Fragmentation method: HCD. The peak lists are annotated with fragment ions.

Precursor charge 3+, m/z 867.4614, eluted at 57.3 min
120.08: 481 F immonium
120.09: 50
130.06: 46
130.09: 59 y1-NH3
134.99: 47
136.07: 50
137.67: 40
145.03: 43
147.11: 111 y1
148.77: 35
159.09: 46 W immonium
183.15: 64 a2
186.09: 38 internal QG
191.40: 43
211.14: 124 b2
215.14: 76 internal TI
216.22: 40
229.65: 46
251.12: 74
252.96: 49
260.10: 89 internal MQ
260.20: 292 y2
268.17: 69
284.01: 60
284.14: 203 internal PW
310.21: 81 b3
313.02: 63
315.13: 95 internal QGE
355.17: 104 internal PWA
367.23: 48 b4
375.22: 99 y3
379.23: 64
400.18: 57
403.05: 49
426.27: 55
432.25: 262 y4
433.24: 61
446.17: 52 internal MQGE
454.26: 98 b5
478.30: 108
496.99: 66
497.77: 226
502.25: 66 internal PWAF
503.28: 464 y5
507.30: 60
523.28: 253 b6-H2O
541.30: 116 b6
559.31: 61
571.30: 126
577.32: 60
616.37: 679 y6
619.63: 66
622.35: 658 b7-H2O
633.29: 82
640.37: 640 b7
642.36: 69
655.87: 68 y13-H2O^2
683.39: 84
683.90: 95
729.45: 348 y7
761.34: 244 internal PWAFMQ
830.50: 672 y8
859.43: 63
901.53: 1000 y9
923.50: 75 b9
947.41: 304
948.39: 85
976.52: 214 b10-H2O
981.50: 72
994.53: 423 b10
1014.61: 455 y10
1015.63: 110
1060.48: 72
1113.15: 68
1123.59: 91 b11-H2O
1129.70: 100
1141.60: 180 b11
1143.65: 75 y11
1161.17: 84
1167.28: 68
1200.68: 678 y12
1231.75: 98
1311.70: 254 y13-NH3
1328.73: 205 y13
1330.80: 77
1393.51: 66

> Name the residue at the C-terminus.
Lysine [K].

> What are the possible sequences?
PLVGSSVPWAFMQGEIATILAGDIK
Conf.: high, 99%
Lower-ranked matches: -